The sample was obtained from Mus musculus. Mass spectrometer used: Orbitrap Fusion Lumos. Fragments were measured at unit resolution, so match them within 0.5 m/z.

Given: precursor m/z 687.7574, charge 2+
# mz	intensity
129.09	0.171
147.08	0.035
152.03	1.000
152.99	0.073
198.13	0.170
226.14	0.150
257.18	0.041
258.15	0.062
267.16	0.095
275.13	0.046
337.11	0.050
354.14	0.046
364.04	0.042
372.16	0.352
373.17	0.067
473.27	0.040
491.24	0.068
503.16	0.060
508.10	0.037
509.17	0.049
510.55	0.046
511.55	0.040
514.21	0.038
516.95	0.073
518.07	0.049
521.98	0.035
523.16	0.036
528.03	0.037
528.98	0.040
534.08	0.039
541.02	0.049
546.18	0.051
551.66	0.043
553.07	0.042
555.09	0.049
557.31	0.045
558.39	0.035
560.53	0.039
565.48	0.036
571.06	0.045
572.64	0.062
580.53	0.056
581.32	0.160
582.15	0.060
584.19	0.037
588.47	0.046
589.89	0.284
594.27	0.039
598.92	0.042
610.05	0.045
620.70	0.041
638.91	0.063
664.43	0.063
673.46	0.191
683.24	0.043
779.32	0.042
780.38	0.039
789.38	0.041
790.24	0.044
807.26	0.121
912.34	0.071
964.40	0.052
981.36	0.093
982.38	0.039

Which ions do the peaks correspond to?
147.08 y1, 275.13 y2, 372.16 y3, 509.17 y4, 683.24 y6, 912.34 y8, 129.09 y1-H2O, 257.18 y2-H2O, 258.15 y2-NH3, 981.36 y9-H3PO4, 198.13 b2-H3PO4, 594.27 b5-H3PO4, 373.17 y3 13C, 982.38 y9-H3PO4 13C

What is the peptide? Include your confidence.
S[Phospho]KS[Phospho]DNSSHPQK
Estimated confidence: 0.98

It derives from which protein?
Sphingosine 1-phosphate receptor 1 (S1pr1, O08530), residues 353 to 363.

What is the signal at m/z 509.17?
For m/z 509.17, the assignment is y4: the last 4 residues (HPQK), charge 1+.